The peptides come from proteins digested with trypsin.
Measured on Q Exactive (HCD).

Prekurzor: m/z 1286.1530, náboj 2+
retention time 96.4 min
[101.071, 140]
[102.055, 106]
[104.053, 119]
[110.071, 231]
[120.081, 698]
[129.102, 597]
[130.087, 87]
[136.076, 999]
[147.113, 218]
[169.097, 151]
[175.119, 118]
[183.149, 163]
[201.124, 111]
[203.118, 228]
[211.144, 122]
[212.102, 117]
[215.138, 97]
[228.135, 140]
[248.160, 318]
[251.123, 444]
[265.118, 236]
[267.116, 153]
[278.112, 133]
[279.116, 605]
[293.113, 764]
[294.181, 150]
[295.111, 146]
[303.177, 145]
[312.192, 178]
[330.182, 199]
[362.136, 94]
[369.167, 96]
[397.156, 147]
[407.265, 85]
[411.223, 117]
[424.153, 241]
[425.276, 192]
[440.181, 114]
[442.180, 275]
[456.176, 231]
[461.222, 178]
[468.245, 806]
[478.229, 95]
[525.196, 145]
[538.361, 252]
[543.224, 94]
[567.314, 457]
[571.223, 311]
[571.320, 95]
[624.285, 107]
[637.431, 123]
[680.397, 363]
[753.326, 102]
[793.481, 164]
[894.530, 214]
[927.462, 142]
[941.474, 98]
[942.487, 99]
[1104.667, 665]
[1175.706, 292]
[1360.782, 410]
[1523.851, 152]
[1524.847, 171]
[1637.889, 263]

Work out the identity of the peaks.
147.11 y1; 248.16 y2; 411.22 y3; 468.25 y4; 567.31 y5; 680.40 y6; 793.48 y7; 894.53 y8; 1104.67 y10; 1175.71 y11; 1360.78 y13; 1523.85 y14; 1637.89 y15; 279.12 b2; 442.18 b3; 571.22 b4; 129.10 y1-H2O; 130.09 y1-NH3; 251.12 a2; 543.22 a4; 169.10 int AP; 183.15 int PL-CO; 201.12 int SI; 211.14 int PL; 215.14 int LT; 228.14 int IN; 265.12 int YT; 267.12 int MY-CO; 278.11 int NY; 293.11 int YE; 294.18 int PLT-H2O; 295.11 int MY; 312.19 int PLT; 424.15 int MYE; 425.28 int PLTL; 456.18 int YEY; 478.23 int YSIN; 538.36 int PLTLL; 637.43 int PLTLLV; 101.07 Q immonium; 102.06 E immonium; 104.05 M immonium; 120.08 F immonium; 136.08 Y immonium; 1524.85 y14 iso1

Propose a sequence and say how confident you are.
FMYEYSINYGQAPLTLLVGYTK
Certainty: 0.99

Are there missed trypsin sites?
The peptide contains none.